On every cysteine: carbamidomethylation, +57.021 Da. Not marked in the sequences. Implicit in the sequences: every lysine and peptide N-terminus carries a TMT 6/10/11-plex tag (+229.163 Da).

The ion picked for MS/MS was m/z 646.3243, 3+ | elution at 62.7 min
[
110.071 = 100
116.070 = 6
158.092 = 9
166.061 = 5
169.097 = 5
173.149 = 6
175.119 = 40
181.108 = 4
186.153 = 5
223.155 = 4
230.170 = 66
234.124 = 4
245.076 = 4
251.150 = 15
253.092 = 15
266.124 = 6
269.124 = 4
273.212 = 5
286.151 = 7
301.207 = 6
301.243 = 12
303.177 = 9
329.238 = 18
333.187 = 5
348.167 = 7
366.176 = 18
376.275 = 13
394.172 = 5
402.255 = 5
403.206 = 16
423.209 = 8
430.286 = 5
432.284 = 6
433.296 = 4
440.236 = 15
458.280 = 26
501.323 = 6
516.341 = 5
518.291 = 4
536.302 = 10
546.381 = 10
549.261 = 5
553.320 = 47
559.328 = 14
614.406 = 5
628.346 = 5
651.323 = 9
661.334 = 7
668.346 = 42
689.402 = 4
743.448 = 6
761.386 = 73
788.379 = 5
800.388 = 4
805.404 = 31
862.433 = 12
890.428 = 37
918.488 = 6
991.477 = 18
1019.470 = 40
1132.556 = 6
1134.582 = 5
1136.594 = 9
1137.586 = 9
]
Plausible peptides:
1. VETSDEEIHDLHQR - 0.99
Calculated mass: 1935.9489 Da
Backbone bonds with an ion: 12 of 13
Protein: Epoxide hydrolase 1 (EPHX1, P07099)
Protein positions: 53-66
Taxon: Homo sapiens
Residues the ladder does not order: S4-D5
Fragment ions:
[
110.071 = 100 = imm(H)
116.070 = 6 = n/a
158.092 = 9 = y1-NH3
166.061 = 5 = n/a
169.097 = 5 = n/a
173.149 = 6 = n/a
175.119 = 40 = y1
181.108 = 4 = n/a
186.153 = 5 = n/a
223.155 = 4 = internal IH-CO
230.170 = 66 = cleaved tag
234.124 = 4 = n/a
245.076 = 4 = internal DE
251.150 = 15 = internal IH
253.092 = 15 = internal HD
266.124 = 6 = internal HQ
269.124 = 4 = n/a
273.212 = 5 = n/a
286.151 = 7 = y2-NH3
301.207 = 6 = n/a
301.243 = 12 = a1
303.177 = 9 = y2
329.238 = 18 = b1
333.187 = 5 = n/a
348.167 = 7 = n/a
366.176 = 18 = internal IHD
376.275 = 13 = n/a
394.172 = 5 = n/a
402.255 = 5 = n/a
403.206 = 16 = y6^2
423.209 = 8 = y3-NH3
430.286 = 5 = a2
432.284 = 6 = n/a
433.296 = 4 = n/a
440.236 = 15 = y3
458.280 = 26 = b2
501.323 = 6 = n/a
516.341 = 5 = n/a
518.291 = 4 = n/a
536.302 = 10 = n/a
546.381 = 10 = n/a
549.261 = 5 = n/a
553.320 = 47 = y4
559.328 = 14 = b3
614.406 = 5 = n/a
628.346 = 5 = b4-H2O
651.323 = 9 = y5-NH3
661.334 = 7 = n/a
668.346 = 42 = y5
689.402 = 4 = n/a
743.448 = 6 = n/a
761.386 = 73 = b5
788.379 = 5 = y6-NH3
800.388 = 4 = n/a
805.404 = 31 = y6
862.433 = 12 = a6
890.428 = 37 = b6
918.488 = 6 = y7
991.477 = 18 = a7
1019.470 = 40 = b7
1132.556 = 6 = b8
1134.582 = 5 = n/a
1136.594 = 9 = n/a
1137.586 = 9 = n/a
]

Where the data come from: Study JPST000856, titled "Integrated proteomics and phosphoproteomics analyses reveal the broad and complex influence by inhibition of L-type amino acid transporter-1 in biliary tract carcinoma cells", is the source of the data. Source organism: Homo sapiens. Conditions of this sample: strain: KKU-055; material: biliary tract cancer cells; extract: whole proteome. The digest was prepared with trypsin. The experiment used Q Exactive as its mass spectrometer.